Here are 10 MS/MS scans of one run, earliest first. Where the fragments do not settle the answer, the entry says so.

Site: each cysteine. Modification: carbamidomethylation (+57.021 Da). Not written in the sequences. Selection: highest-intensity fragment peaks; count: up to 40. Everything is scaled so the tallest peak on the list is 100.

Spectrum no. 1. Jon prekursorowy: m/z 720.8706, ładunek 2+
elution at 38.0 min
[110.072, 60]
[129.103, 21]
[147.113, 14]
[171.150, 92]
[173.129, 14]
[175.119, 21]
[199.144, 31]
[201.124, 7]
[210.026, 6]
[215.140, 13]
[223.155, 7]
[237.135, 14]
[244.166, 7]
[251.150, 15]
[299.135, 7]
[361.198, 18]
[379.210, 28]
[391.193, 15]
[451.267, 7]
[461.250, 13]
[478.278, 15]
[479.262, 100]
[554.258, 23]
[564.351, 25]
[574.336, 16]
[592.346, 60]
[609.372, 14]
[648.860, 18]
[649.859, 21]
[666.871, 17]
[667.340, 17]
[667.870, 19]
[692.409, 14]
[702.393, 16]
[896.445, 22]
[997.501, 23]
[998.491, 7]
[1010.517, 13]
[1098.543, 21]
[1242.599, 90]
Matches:
1) VVGSTTTQLYTDR: confident, 99%
Elemental formula: C61H101N17O23
Share of listed intensity explained: 37%
Bonds covered: 8 of 12
Fragment annotation: [(171.150, "a2+"), (175.119, "y1+"), (199.144, "b2+"), (391.193, "y3+"), (554.258, "y4+"), (667.340, "y5+"), (896.445, "y7+"), (997.501, "y8+"), (1098.543, "y9+"), (1242.599, "y11+")]

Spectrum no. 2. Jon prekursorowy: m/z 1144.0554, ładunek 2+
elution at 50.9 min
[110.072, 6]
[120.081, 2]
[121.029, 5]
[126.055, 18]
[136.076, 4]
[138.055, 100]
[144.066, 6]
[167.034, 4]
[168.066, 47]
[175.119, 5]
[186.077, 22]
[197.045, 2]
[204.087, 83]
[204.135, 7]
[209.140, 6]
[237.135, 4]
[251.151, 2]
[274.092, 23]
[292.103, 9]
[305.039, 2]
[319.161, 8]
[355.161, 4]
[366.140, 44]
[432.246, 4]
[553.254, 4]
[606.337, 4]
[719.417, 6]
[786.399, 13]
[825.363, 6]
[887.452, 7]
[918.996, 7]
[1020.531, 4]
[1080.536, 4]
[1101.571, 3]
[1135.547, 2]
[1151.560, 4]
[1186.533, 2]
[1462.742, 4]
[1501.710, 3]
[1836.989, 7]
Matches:
1) HVNMAGTNPYTTITPQEIN(+0.98)GK: fairly confident, 90%
Elemental formula: C98H155N27O34S
Share of listed intensity explained: 17%
Bonds covered: 9 of 20
Fragment annotation: [(110.072, "immonium H"), (136.076, "immonium Y"), (204.135, "y2+"), (209.140, "a2+"), (237.135, "b2+"), (319.161, "y3+"), (432.246, "y4+"), (553.254, "b5+"), (786.399, "y7+"), (825.363, "b8+"), (887.452, "y8+"), (1101.571, "y10+"), (1135.547, "parent-NH3++"), (1186.533, "b11+"), (1462.742, "y13+"), (1501.710, "b14+")]

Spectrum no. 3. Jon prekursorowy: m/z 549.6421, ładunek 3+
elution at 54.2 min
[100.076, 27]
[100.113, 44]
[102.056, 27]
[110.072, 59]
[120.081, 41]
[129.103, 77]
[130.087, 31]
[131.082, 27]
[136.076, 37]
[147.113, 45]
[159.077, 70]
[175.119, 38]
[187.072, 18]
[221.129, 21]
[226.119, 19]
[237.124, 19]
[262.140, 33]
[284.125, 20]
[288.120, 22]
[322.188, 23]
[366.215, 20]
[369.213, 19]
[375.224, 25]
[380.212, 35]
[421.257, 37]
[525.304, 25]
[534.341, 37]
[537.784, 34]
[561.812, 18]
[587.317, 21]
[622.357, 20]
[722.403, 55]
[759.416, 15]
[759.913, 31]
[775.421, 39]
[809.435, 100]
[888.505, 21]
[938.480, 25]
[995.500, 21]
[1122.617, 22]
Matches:
1) KPEGLPHISDVVLDK: confident, 99%
Elemental formula: C74H123N19O23
Share of listed intensity explained: 45%
Bonds covered: 10 of 14
Fragment annotation: [(102.056, "immonium E"), (110.072, "immonium H"), (129.103, "y1-H2O+"), (130.087, "y1-NH3+"), (147.113, "y1+"), (262.140, "y2+"), (284.125, "int. PEG"), (375.224, "y3+"), (380.212, "b7++"), (525.304, "b5+"), (537.784, "b10++"), (561.812, "y10++"), (587.317, "b11++"), (622.357, "b6+"), (759.416, "b7+"), (759.913, "y14++"), (775.421, "y7+"), (888.505, "y8+"), (1122.617, "y10+")]

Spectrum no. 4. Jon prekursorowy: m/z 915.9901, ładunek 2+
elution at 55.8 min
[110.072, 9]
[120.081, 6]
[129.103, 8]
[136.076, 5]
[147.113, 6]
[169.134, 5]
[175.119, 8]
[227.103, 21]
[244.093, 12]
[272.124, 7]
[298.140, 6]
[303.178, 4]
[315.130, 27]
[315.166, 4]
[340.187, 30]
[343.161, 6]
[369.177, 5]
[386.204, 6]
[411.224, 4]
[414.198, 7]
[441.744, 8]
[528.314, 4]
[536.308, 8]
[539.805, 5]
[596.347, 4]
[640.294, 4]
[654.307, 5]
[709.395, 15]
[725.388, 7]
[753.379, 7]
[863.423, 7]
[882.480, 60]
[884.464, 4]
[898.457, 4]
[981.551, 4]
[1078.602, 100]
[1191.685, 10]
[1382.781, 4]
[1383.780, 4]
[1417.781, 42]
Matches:
1) VN(+0.98)GAAPELPVPTGGPAVGAR: fairly confident, 90%
Elemental formula: C80H131N23O26
Share of listed intensity explained: 86%
Bonds covered: 9 of 19
Fragment annotation: [(175.119, "y1+"), (227.103, "int. PE"), (244.093, "int. N(+0.98)GA"), (272.124, "b3+"), (298.140, "int. APE"), (303.178, "y3+"), (315.130, "int. N(+0.98)GAA"), (315.166, "a4+"), (340.187, "int. PEL"), (343.161, "b4+"), (369.177, "int. AAPE"), (386.204, "a5+"), (411.224, "int. APEL"), (414.198, "b5+"), (441.744, "y10++"), (536.308, "int. PELPV"), (539.805, "y12++"), (596.347, "y13++"), (640.294, "b7+"), (709.395, "y15++"), (725.388, "a8+"), (753.379, "b8+"), (882.480, "y10+"), (981.551, "y11+"), (1078.602, "y12+"), (1191.685, "y13+"), (1417.781, "y15+")]

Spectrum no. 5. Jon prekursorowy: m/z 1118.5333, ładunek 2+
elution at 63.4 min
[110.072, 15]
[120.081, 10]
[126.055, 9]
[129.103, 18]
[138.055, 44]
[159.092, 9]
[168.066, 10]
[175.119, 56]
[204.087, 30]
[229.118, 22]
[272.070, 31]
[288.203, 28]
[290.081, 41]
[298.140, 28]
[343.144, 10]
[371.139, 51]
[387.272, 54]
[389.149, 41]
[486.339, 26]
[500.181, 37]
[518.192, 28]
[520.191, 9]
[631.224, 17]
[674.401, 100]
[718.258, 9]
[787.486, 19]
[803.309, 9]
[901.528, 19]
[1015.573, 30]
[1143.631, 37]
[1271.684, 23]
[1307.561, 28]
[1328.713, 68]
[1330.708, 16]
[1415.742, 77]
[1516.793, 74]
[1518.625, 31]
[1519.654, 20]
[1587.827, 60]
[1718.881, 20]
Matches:
1) ECVEMATSGQQNNIGMVVIR: confident, 99%
Elemental formula: C90H154N28O32S3
Share of listed intensity explained: 77%
Bonds covered: 17 of 19
Fragment annotation: [(175.119, "y1+"), (229.118, "int. VE"), (272.070, "b2-H2O+"), (288.203, "y2+"), (290.081, "b2+"), (371.139, "b3-H2O+"), (387.272, "y3+"), (389.149, "b3+"), (486.339, "y4+"), (500.181, "b4-H2O+"), (518.192, "b4+"), (520.191, "int. CVEM"), (631.224, "b5-H2O+"), (674.401, "y6+"), (787.486, "y7+"), (803.309, "b7-H2O+"), (901.528, "y8+"), (1015.573, "y9+"), (1143.631, "y10+"), (1271.684, "y11+"), (1328.713, "y12+"), (1415.742, "y13+"), (1516.793, "y14+"), (1587.827, "y15+"), (1718.881, "y16+")]

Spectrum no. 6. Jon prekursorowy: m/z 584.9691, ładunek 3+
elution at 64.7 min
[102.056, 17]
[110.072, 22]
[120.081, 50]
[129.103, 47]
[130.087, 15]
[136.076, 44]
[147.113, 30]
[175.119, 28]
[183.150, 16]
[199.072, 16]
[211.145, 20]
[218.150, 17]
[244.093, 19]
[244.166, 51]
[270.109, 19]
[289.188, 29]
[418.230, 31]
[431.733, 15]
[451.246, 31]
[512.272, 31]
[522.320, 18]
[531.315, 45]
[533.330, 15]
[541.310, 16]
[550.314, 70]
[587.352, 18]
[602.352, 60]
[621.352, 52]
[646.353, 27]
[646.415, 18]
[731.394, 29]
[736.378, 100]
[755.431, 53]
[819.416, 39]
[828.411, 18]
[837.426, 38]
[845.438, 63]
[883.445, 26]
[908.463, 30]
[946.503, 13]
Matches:
1) RFFVADTANEALEAAK: confident, 99%
Elemental formula: C78H121N21O25
Share of listed intensity explained: 65%
Bonds covered: 13 of 15
Fragment annotation: [(102.056, "immonium E"), (120.081, "immonium F"), (129.103, "y1-H2O+"), (130.087, "y1-NH3+"), (147.113, "y1+"), (218.150, "y2+"), (244.093, "int. NE"), (289.188, "y3+"), (418.230, "y4+"), (451.246, "b3+"), (522.320, "a4+"), (531.315, "y5+"), (550.314, "b4+"), (602.352, "y6+"), (621.352, "b5+"), (731.394, "y7+"), (736.378, "b6+"), (819.416, "b7-H2O+"), (828.411, "y8-NH3+"), (837.426, "b7+"), (845.438, "y8+"), (908.463, "b8+")]

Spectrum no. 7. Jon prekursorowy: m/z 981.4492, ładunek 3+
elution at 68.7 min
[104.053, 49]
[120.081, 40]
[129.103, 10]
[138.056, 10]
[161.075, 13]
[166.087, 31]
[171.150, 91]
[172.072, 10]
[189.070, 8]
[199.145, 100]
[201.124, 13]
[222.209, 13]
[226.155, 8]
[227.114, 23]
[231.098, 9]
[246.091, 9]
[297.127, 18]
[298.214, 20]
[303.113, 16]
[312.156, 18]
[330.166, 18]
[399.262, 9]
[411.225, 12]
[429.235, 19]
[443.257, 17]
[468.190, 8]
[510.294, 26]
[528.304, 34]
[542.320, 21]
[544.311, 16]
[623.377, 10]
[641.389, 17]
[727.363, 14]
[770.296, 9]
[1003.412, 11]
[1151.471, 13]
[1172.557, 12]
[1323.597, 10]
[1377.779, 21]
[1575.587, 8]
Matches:
1) VVVTEIPKEEKDPGMGAM(+15.99)GGMGGGMGGGMF: doubtful, 30%
2) VVVTEIPKEEKDPGM(+15.99)GAMGGMGGGMGGGMF: doubtful, 30%
3) VVVTEIPKEEKDPGMGAMGGM(+15.99)GGGMGGGMF: doubtful, 30%
Fragment annotation (best match): [(104.053, "immonium M"), (120.081, "immonium F"), (161.075, "int. GM-CO"), (166.087, "y1+"), (171.150, "a2+"), (172.072, "int. GGG"), (189.070, "int. GM"), (199.145, "b2+"), (201.124, "int. VT"), (226.155, "int. PK"), (231.098, "int. TE"), (246.091, "int. GMG"), (297.127, "y2+"), (298.214, "b3+"), (303.113, "int. GGMG"), (312.156, "int. VTE-H2O"), (330.166, "int. VTE"), (399.262, "b4+"), (429.235, "int. VVTE"), (468.190, "y5+"), (510.294, "b5-H2O+"), (528.304, "b5+"), (623.377, "b6-H2O+"), (641.389, "b6+"), (727.363, "int. PKEEKD"), (770.296, "y9+"), (1151.471, "y24++"), (1172.557, "b24++"), (1323.597, "b28++"), (1575.587, "y18+")]

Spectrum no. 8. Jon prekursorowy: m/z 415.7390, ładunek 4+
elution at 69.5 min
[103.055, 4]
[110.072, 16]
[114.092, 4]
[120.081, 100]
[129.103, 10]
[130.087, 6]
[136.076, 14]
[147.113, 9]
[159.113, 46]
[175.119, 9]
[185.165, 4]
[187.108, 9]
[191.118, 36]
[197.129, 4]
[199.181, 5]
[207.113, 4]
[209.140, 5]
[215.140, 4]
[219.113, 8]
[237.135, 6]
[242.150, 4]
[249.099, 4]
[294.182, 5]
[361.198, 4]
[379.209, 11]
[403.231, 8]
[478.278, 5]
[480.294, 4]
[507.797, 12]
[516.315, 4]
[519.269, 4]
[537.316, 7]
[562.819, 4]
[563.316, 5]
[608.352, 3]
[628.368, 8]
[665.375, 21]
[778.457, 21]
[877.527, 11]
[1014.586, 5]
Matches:
1) AFSVLQHVLGAGPHVK: confident, 99%
Elemental formula: C77H122N22O19
Share of listed intensity explained: 81%
Bonds covered: 10 of 15
Fragment annotation: [(110.072, "immonium H"), (120.081, "immonium F"), (129.103, "y1-H2O+"), (130.087, "y1-NH3+"), (147.113, "y1+"), (159.113, "int. SV-CO"), (187.108, "int. SV"), (191.118, "a2+"), (209.140, "int. HV-CO"), (219.113, "b2+"), (237.135, "int. HV"), (242.150, "int. LQ"), (379.209, "int. LQH"), (478.278, "int. VLQH"), (480.294, "y4+"), (507.797, "y10++"), (537.316, "y5+"), (563.316, "y11-NH3++"), (608.352, "y6+"), (628.368, "y12++"), (665.375, "y7+"), (778.457, "y8+"), (877.527, "y9+"), (1014.586, "y10+")]

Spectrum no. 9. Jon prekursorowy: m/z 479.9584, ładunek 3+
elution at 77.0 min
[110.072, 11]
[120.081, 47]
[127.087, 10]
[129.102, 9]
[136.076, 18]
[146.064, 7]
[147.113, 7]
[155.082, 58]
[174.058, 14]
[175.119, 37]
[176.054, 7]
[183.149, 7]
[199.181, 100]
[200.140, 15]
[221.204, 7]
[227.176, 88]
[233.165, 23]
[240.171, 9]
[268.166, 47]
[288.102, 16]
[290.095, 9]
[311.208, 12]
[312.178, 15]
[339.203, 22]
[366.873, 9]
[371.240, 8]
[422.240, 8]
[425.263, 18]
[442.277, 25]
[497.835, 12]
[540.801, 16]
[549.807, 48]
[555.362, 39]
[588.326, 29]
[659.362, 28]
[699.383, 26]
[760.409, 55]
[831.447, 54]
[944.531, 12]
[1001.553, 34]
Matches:
1) LLIPGLATAYIHR: confident, 99%
Elemental formula: C68H112N18O16
Share of listed intensity explained: 70%
Bonds covered: 11 of 12
Fragment annotation: [(110.072, "immonium H"), (127.087, "int. PG-CO"), (136.076, "immonium Y"), (155.082, "int. PG"), (175.119, "y1+"), (199.181, "a2+"), (227.176, "b2+"), (268.166, "int. IPG"), (312.178, "y2+"), (339.203, "int. PGLA"), (366.873, "y10+++"), (425.263, "y3+"), (540.801, "y10-H2O++"), (549.807, "y10++"), (588.326, "y4+"), (659.362, "y5+"), (760.409, "y6+"), (831.447, "y7+"), (944.531, "y8+"), (1001.553, "y9+")]

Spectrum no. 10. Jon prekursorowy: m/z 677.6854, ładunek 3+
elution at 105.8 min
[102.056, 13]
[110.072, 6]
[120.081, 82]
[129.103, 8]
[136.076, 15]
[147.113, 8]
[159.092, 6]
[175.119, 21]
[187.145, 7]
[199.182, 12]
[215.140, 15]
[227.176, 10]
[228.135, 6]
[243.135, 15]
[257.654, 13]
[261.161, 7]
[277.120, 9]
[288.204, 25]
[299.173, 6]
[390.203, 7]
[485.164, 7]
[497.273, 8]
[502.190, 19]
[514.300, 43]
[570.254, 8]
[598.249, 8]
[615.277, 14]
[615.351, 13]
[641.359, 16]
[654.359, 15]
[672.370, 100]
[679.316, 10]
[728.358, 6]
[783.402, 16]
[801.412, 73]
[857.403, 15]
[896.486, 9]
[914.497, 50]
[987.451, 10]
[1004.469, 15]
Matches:
1) NSN(+0.98)NALIEFLLEGTPEIR: tentative, 45%
2) NSNN(+0.98)ALIEFLLEGTPEIR: doubtful, 30%
3) N(+0.98)SNNALIEFLLEGTPEIR: doubtful, 25%
Fragment annotation (best match): [(102.056, "immonium E"), (120.081, "immonium F"), (175.119, "y1+"), (199.182, "int. LI-CO"), (215.140, "int. IE-CO"), (227.176, "int. LI"), (243.135, "int. IE"), (257.654, "y4++"), (261.161, "int. FL"), (277.120, "int. EF"), (288.204, "y2+"), (299.173, "y5-H2O++"), (390.203, "int. IEF"), (485.164, "b5-NH3+"), (497.273, "y4-NH3+"), (502.190, "b5+"), (514.300, "y4+"), (598.249, "b6-NH3+"), (615.277, "b6+"), (615.351, "y5+"), (654.359, "y6-H2O+"), (672.370, "y6+"), (728.358, "b7+"), (783.402, "y7-H2O+"), (801.412, "y7+"), (857.403, "b8+"), (896.486, "y8-H2O+"), (914.497, "y8+"), (987.451, "b9-NH3+"), (1004.469, "b9+")]

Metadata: Sample species: Homo sapiens. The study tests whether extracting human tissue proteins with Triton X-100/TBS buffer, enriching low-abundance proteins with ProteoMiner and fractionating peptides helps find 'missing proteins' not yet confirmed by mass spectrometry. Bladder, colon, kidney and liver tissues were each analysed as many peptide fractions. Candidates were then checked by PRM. Sample conditions: material: kidney tissue; method: LC-MS/MS, Q Exactive HF. Fragmented by HCD.